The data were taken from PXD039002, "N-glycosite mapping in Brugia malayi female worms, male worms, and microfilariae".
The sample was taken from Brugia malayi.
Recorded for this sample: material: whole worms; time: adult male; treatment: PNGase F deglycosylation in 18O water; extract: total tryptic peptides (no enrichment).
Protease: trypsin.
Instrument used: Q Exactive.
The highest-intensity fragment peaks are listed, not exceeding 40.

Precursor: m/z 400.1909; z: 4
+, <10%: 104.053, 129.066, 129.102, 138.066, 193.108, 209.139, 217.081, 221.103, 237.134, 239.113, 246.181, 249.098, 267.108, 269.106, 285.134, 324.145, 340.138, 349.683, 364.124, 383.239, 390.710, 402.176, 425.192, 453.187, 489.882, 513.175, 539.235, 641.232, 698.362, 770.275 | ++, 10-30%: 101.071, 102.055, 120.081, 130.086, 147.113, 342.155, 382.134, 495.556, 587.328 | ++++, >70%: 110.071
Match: IDEHMQEQGFHVK 90%
Modified residues: none; Chemical formula: C69H104N20O22S; Intensity explained: 81%; Precursor neutral mass: 1596.734 Da; Stretches of unproven order: D2-Q8, G9-F10
Peak identities:
147.113 y1
246.181 y2
383.239 y3
587.328 y5
495.556 y12(3+)
129.102 y1-18
130.086 y1-17
698.362 y6-17
349.683 y6-17(2+)
209.139 internal HV-28
237.134 internal HV
239.113 internal EH-28
249.098 internal EH-18
267.108 internal EH
269.106 internal HM
285.134 internal FH
342.155 internal GFH
364.124 internal DEH-18
382.134 internal DEH
513.175 internal DEHM
101.071 imm Q
102.055 imm E
104.053 imm M
110.071 imm H
120.081 imm F